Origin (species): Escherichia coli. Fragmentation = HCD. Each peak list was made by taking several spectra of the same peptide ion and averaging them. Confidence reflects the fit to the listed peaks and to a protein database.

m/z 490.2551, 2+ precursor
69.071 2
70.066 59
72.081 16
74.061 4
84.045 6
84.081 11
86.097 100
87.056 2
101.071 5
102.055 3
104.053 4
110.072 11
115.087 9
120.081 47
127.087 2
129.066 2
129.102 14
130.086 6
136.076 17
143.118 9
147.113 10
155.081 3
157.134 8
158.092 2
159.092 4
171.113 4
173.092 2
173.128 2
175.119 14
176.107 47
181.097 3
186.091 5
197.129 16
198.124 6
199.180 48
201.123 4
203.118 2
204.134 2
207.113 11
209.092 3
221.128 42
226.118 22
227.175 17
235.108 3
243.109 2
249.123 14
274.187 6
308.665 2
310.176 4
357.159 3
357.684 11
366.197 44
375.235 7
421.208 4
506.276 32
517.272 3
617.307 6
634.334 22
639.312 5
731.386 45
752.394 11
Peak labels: 70.066 = imm. P, 120.081 = imm. F, 731.386 = y6, 366.197 = y6^2, 221.128 = a2, 506.276 = y4, 226.118 = internal PQ, 634.334 = y5, 72.081 = imm. V, 175.119 = y1, 249.123 = b2, 357.684 = y6-17^2, 375.235 = y3, 84.045 = imm. Q-17, 198.124 = internal PQ-28, 617.307 = y5-17, 274.187 = y2, 101.071 = imm. Q, 74.061 = imm. T, 201.123 = internal TV, 104.053 = imm. M, 357.159 = internal PQM, 173.128 = internal TV-28, 308.665 = y5-18^2, 158.092 = y1-17
Rank 1: FTPQMTVR - 99%
Modifications: none | Calculated monoisotopic mass: 978.4957 Da | Protein: Endolytic murein transglycosylase (mltG, P28306) | Location: 89-96 | Residues the ladder does not order: F1-T2